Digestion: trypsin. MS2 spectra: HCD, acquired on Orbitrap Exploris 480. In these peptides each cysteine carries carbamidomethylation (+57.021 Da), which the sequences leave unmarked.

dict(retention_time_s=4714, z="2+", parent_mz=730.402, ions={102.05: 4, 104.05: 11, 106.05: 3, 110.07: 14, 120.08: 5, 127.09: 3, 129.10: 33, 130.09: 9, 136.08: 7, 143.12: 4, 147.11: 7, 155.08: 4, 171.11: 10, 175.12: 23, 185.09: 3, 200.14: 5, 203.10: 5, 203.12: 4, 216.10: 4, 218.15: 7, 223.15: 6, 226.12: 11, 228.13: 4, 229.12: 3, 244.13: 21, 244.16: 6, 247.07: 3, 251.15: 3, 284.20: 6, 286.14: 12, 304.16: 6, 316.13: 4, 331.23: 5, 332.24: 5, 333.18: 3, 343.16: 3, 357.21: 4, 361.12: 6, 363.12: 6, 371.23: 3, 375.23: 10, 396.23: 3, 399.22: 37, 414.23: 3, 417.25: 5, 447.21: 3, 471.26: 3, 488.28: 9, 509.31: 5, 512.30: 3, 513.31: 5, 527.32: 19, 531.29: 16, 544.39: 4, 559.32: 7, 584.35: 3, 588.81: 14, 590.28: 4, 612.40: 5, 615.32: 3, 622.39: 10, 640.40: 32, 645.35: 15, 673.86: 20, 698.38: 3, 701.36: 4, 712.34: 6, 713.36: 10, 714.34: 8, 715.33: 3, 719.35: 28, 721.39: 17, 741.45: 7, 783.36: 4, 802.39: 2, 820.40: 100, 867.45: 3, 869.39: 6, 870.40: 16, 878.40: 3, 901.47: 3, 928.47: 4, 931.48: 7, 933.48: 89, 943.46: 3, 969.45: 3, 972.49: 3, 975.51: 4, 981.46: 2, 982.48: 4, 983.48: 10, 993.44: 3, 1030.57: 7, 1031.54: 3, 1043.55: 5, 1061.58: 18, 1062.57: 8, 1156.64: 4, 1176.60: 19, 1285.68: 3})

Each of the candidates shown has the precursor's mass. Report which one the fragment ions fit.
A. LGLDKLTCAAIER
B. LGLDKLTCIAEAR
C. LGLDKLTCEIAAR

Best fit: A
Matching the b and y ions to the spectrum gives 25 for A, 20 for B and 20 for C.

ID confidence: very high
Peak labels: y7 (820.40), y8 (933.48), b4 (399.22), b6 (640.40), y6 (719.35), y1 (175.12), int(DK) (244.13), y12++ (673.86), y10 (1176.60), b5 (527.32), y9 (1061.58), p-H2O++ (721.39), y9++ (531.29), y11++ (645.35), y10++ (588.81), int(GLD) (286.14), b2 (171.11), b6-H2O (622.39), y4 (488.28), y5 (559.32), b7 (741.45), y2 (304.16), b3 (284.20), b5-H2O (509.31), y3 (417.25), a6 (612.40), b10 (1043.55), b11 (1156.64), a2 (143.12), int(LDK) (357.21), E immonium (102.05), b12 (1285.68), y4-NH3 (471.26), int(LD) (229.12), b8 (901.47), int(GLDK) (414.23), b7++ (371.23), y7-H2O (802.39)